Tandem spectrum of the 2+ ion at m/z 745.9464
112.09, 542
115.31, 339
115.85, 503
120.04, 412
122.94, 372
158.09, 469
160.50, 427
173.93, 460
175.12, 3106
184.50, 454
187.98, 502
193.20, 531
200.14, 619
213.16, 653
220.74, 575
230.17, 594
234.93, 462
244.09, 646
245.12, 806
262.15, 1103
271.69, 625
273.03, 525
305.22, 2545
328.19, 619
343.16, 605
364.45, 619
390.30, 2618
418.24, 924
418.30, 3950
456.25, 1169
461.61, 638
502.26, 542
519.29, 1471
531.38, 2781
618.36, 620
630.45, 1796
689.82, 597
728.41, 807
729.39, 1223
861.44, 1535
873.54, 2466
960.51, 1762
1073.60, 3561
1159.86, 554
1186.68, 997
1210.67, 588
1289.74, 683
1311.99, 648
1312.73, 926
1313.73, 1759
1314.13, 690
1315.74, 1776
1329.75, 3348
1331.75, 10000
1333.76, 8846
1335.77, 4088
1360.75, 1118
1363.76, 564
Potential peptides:
* (+304.21)-ILVDQVTGVSR - 99%
Modifications: a TMTpro tag on the N-terminus | Molecular formula: C59[13C]7H116N16[15N]2O20 | Explained intensity: 44% | Backbone bonds with an ion: 8 of 10 | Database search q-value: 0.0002 | Protein: ELAV-like protein 4 (Elavl4, Q61701) | Location: 168-178 | Species: Mus musculus | Measured neutral mass: 1489.878 Da | Order taken from the database: D4-Q5, G8-V9
Fragment matches: 175.12 [y1], 262.15 [y2], 418.24 [y4], 519.29 [y5], 618.36 [y6], 861.44 [y8], 960.51 [y9], 1073.60 [y10], 418.30 [b1], 531.38 [b2], 630.45 [b3], 873.54 [b5], 158.09 [y1-NH3], 245.12 [y2-NH3], 502.26 [y5-NH3], 728.41 [y7-H2O], 729.39 [y7-NH3], 390.30 [a1], 328.19 [internal LVD], 343.16 [internal VDQ], 456.25 [internal LVDQ], 112.09 [Imm-R-NH3], 305.22 [cleaved tag]

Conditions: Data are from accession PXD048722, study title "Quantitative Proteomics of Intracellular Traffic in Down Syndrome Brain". The sample material stems from Mus musculus. The sample: strain: Ts65Dn x B6C3F1 offspring; material: cerebral cortex synaptic fraction; extract: Triton-insoluble synaptic fraction. The sample was digested using trypsin. The measurements were made on Orbitrap Fusion.